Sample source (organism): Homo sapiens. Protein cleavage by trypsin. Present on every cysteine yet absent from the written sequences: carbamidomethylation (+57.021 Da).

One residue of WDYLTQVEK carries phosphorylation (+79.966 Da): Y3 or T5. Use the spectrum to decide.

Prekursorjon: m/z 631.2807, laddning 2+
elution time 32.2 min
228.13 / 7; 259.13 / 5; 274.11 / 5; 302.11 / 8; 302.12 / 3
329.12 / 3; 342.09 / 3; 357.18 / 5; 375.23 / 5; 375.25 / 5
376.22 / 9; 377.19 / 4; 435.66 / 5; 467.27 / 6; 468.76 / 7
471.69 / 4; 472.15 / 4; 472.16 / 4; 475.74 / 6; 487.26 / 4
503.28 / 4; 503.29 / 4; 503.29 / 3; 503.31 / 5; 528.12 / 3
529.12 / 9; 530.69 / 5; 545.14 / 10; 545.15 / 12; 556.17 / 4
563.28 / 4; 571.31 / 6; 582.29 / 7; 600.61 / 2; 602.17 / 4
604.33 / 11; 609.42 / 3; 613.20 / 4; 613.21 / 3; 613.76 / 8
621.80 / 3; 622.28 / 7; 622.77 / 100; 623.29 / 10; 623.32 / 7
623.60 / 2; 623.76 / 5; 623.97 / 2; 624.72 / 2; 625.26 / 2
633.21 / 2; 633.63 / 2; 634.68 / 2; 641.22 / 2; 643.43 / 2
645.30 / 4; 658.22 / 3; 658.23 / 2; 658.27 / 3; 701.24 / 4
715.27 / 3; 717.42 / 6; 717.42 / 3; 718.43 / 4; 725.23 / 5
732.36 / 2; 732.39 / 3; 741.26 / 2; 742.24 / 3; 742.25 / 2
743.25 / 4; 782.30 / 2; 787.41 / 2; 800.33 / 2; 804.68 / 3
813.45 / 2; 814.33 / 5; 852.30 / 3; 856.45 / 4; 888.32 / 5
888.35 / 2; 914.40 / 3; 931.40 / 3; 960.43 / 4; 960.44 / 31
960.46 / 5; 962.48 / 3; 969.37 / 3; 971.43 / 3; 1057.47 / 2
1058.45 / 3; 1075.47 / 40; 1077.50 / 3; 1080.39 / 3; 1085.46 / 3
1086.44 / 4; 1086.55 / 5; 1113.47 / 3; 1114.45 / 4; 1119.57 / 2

A modification at Y3 accounts for b(3) at 545.14, y(5) at 604.33 and y(6) at 717.42, whereas one at T5 does not. Site: Y3. Peptide: WDY[+79.9663]LTQVEK.

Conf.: 0.99
Ion assignments: {"y(4)": 503.28, "y(5)": 604.33, "y(6)": 717.42, "y(7)": 960.44, "y(8)": 1075.47, "b(2)": 302.11, "b(3)": 545.14, "b(4)": 658.22, "y(2)-NH3": 259.13, "y(8)-H2O": 1057.47, "y(8)-NH3": 1058.45, "b(5)-H2O": 741.26, "b(7)-NH3": 969.37, "a(2)": 274.11, "precursor-H3PO4²⁺": 582.29, "precursor-H2O²⁺": 622.28, "precursor-NH3²⁺": 622.77, "QVE internal": 357.18}